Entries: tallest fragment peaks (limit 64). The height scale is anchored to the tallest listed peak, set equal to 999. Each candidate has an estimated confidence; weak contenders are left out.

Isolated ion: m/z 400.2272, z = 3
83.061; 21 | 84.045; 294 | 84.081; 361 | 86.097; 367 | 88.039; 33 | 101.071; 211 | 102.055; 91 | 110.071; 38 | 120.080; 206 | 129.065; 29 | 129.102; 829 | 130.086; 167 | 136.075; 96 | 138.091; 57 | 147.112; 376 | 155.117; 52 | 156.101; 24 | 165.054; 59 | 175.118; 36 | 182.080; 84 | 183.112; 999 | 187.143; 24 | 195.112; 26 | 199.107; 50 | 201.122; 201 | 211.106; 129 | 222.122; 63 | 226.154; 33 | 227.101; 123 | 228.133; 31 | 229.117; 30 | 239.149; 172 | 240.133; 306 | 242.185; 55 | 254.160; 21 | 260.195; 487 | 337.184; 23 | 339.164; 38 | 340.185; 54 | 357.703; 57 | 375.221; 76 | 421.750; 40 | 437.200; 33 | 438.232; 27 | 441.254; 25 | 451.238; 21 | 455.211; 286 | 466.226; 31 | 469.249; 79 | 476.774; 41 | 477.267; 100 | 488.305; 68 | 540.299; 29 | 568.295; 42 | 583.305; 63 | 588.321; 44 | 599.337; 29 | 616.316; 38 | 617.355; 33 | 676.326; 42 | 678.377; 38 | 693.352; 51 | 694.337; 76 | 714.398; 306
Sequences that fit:
1. EVQKPELDIK: 99%
Modifications: none | Monoisotopic mass: 1197.6605 Da | Neutral mass: 1197.660 Da | Residues whose order the peaks leave open: E1-V2, P5-E6
Annotated peaks: 84.05 [imm E-H2O], 84.08 [imm K-NH3], 86.10 [imm L/I], 88.04 [imm D], 101.07 [imm Q], 102.06 [a1], 129.10 [y1-H2O], 130.09 [y1-NH3], 147.11 [y1], 201.12 [a2], 211.11 [b2-H2O], 229.12 [b2], 242.19 [y2-H2O], 260.20 [y2], 339.16 [b3-H2O], 340.19 [int. PEL], 357.70 [y6²⁺], 375.22 [y3], 421.75 [y7²⁺], 455.21 [int. PELD], 476.77 [y8-H2O²⁺], 477.27 [y8-NH3²⁺], 488.31 [y4], 568.30 [int. PELDI], 599.34 [y5-H2O], 693.35 [b6-H2O], 694.34 [b6-NH3], 714.40 [y6]

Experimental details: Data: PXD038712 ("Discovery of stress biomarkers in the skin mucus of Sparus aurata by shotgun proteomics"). This one is from Sparus aurata. Recorded for this sample: material: skin mucus; treatment: hypoxia. Peptides were produced with trypsin as the protease. Recorded on Q Exactive.